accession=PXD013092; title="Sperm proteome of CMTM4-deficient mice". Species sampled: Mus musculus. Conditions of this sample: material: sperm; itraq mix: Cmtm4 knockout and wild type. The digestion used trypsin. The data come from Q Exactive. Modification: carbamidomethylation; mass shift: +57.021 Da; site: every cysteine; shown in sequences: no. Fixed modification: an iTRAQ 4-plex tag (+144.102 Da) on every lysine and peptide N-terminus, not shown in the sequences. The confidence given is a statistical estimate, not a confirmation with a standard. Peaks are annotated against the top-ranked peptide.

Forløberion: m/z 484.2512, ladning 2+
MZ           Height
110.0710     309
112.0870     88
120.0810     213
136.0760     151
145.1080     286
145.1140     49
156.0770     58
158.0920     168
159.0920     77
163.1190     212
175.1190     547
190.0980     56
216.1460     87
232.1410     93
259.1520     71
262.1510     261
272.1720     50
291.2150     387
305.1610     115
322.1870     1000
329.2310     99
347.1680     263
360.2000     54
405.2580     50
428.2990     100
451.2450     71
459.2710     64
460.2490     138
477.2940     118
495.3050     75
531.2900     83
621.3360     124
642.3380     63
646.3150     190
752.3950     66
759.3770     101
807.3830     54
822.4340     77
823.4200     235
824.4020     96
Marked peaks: 175.1190: y1 +R; 322.1870: y2 +F; 621.3360: y5 +LAD; 232.1410: b1 +S; 347.1680: b2 +D; 460.2490: b3 +L; 531.2900: b4 +A; 646.3150: b5 +D; 158.0920: y1-NH3; 305.1610: y2-NH3; 112.0870: R-NH3 immonium; 120.0810: F immonium; 145.1080: tag ion
Suggested sequence: SDLADFR (fairly high, 95%)
Molecular formula: C39[13C]3H66N11[15N]O14
Calculated mass: 966.4892 Da
Precursor error: -1.4 ppm
Share of listed intensity explained: 52%
Residues whose order the peaks leave open: none